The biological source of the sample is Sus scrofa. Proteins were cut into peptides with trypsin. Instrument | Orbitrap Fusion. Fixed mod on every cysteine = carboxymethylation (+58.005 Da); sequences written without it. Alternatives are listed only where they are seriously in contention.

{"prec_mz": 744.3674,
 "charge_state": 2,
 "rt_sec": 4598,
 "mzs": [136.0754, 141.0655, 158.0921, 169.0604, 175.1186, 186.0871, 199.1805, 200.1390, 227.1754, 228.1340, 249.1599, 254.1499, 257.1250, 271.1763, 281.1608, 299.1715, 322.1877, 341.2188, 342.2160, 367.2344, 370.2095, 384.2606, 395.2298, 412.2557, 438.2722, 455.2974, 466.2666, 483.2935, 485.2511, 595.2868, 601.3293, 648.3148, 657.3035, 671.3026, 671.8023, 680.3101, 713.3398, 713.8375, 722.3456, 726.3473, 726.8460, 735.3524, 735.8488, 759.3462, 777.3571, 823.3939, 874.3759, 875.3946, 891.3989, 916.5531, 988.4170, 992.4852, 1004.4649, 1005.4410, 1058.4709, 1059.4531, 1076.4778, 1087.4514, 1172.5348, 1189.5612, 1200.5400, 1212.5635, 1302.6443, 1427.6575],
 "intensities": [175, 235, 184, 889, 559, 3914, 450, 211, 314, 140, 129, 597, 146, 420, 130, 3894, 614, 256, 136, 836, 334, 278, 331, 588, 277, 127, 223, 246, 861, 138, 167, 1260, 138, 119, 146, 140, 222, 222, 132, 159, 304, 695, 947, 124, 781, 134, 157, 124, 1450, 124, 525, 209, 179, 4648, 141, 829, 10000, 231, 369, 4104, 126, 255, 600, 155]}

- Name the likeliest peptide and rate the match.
  #1 ANLLANNEYYFR, firm

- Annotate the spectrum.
  y8	1076.4778
y7	1005.4410
y9	1189.5612
b2	186.0871
b3	299.1715
y6	891.3989
y4	648.3148
p-NH3^2+	735.8488
b2-NH3	169.0604
y3	485.2511
y8-NH3	1059.4531
y5	777.3571
y2	322.1877
y10	1302.6443
b4	412.2557
y1	175.1186
y7-NH3	988.4170
internal LL-CO	199.1805
a3	271.1763
y9-NH3	1172.5348
b4-NH3	395.2298
internal LL	227.1754
a4	384.2606
internal NLL	341.2188
b5	483.2935
b5-NH3	466.2666
internal NL-CO	200.1390
a2	158.0921
imm Y	136.0754
y6-NH3	874.3759
y8-H2O	1058.4709
internal NL	228.1340
y9^2+	595.2868
b8-NH3	823.3939
b3-H2O	281.1608
a5	455.2974
y5-H2O	759.3462

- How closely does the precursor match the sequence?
  The m/z should be 744.3675 in theory, so the error is -0.2 ppm.

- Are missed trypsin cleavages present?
  None present.